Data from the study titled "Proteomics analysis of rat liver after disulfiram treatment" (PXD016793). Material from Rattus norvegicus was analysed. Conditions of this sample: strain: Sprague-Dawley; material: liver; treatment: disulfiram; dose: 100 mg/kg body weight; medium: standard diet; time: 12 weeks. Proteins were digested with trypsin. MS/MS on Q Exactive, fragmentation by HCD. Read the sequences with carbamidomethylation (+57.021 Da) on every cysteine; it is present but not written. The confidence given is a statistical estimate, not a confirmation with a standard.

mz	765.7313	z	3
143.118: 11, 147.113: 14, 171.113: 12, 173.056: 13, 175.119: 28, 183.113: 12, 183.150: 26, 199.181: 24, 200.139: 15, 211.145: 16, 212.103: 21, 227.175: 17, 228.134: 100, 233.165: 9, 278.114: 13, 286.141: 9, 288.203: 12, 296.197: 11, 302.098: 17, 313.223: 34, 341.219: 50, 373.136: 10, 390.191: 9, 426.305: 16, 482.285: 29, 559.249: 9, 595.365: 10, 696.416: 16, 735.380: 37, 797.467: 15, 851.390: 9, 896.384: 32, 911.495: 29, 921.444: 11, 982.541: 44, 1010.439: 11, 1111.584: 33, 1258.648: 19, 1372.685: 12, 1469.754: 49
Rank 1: GGLLLGDEAPNFEANTTIGHIR
ID confidence: high
Calculated mass: 2294.1655 Da | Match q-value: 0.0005 | Source protein: Peroxiredoxin-6 (Prdx6, O35244) | Protein's organism: Rattus norvegicus | Neutral mass: 2294.172 Da | Specificity: one end was not made by the enzyme | Stretches of unproven order: G1-L3, G6-A9, G19-H20
Annotated peaks:
175.119 y(1)
288.203 y(2)
482.285 y(4)
595.365 y(5)
696.416 y(6)
797.467 y(7)
911.495 y(8)
982.541 y(9)
1111.584 y(10)
1258.648 y(11)
1372.685 y(12)
1469.754 y(13)
735.380 y(13)++
921.444 y(17)++
228.134 b(3)
341.219 b(4)
200.139 a(3)
313.223 a(4)
143.118 internal-GL-CO
171.113 internal-GL
173.056 internal-GD
199.181 internal-LL-CO
212.103 internal-PN
227.175 internal-LL
286.141 internal-LGD
302.098 internal-GDE
373.136 internal-GDEA
559.249 internal-PNFEA